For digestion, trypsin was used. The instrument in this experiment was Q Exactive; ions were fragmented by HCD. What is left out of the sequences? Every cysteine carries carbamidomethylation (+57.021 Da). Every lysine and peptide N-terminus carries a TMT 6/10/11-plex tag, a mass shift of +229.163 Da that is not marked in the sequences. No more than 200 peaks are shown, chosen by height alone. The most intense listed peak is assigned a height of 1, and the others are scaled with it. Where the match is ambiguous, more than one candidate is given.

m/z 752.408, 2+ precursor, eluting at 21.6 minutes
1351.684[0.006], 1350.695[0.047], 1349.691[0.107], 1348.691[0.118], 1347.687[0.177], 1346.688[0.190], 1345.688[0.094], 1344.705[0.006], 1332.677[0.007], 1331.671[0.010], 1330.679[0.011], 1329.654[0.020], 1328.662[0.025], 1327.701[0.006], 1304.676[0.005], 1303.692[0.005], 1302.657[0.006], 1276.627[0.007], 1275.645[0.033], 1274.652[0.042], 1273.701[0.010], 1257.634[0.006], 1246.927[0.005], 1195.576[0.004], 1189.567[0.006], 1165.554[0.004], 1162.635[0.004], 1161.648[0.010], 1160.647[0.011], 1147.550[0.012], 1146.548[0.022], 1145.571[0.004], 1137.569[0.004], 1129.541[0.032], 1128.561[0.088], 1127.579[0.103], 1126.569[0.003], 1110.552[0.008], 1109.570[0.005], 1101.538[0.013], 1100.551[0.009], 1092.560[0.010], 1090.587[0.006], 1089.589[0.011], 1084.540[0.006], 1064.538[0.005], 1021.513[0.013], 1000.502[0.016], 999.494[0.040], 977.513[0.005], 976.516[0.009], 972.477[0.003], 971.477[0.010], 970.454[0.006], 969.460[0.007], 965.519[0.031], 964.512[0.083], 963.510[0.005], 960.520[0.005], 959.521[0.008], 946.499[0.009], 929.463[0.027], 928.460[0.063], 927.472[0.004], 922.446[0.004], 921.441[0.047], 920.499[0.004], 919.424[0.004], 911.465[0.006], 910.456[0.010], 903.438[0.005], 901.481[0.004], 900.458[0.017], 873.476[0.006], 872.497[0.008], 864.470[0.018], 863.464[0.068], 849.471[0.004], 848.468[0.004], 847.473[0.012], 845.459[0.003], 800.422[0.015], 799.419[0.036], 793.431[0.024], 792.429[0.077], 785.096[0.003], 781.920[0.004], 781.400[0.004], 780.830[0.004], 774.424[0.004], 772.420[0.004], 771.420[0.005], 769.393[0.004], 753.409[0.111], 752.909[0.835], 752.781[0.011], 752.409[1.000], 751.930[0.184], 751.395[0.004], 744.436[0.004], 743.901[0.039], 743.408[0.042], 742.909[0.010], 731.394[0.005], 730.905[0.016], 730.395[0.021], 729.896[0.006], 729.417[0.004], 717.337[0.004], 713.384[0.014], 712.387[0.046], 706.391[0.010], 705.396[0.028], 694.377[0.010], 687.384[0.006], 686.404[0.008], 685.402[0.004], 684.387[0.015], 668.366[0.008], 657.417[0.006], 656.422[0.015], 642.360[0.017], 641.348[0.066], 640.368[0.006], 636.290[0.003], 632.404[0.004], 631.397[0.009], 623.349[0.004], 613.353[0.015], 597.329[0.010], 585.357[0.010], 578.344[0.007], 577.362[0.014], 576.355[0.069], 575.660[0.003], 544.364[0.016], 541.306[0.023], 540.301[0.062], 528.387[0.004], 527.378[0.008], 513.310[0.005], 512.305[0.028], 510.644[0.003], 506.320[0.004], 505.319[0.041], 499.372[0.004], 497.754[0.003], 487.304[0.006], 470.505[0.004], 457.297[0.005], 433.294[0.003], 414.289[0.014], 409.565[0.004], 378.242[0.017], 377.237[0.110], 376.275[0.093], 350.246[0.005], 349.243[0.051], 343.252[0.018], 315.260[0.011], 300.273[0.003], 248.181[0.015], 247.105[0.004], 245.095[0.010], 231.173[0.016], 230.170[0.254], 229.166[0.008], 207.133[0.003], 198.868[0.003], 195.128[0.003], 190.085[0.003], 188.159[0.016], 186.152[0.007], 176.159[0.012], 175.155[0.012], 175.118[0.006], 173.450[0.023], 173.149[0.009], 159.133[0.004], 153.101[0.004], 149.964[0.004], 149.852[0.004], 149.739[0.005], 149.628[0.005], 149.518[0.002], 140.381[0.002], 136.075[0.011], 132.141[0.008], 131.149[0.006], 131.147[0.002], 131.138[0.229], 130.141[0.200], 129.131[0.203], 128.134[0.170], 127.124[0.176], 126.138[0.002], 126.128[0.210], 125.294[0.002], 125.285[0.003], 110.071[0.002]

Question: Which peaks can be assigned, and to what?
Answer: 376.275 [y1] | 505.319 [y2] | 576.355 [y3] | 705.396 [y4] | 792.429 [y5] | 863.464 [y6] | 964.512 [y7] | 1127.579 [y8] | 377.237 [b1] | 540.301 [b2] | 641.348 [b3] | 712.387 [b4] | 799.419 [b5] | 928.460 [b6] | 999.494 [b7] | 487.304 [y2-H2O] | 687.384 [y4-H2O] | 774.424 [y5-H2O] | 845.459 [y6-H2O] | 946.499 [y7-H2O] | 1109.570 [y8-H2O] | 1110.552 [y8-NH3] | 694.377 [b4-H2O] | 781.400 [b5-H2O] | 910.456 [b6-H2O] | 349.243 [a1] | 512.305 [a2] | 613.353 [a3] | 684.387 [a4] | 771.420 [a5] | 743.408 [p-H2O(2+)] | 752.409 [p(2+)] | 136.075 [imm(Y)] | 230.170 [cleaved tag] | 126.128 [reporter ion] | 127.124 [reporter ion] | 128.134 [reporter ion] | 129.131 [reporter ion] | 130.141 [reporter ion] | 131.138 [reporter ion] | 131.147 [reporter ion] | 131.149 [reporter ion] | 132.141 [reporter ion iso1] | 231.173 [cleaved tag iso1] | 350.246 [a1 iso1] | 378.242 [b1 iso1] | 506.320 [y2 iso1] | 513.310 [a2 iso1] | 541.306 [b2 iso1] | 577.362 [y3 iso1] | 752.909 [p(2+) iso1] | 753.409 [p(2+) iso2] | 772.420 [a5 iso1] | 793.431 [y5 iso1] | 800.422 [b5 iso1] | 864.470 [y6 iso1] | 911.465 [b6-H2O iso1] | 929.463 [b6 iso1] | 965.519 [y7 iso1] | 1000.502 [b7 iso1]

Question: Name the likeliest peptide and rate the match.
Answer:
#1 FYTASEAEK (0.99)
Probably co-isolated: IALESESPAK, charge 2, m/z 751.94; its peaks: 414.289 [b2] | 527.378 [b3] | 544.364 [y3] | 631.397 [y4] | 847.473 [y6] | 872.497 [b6] | 959.521 [b7] | 976.516 [y7]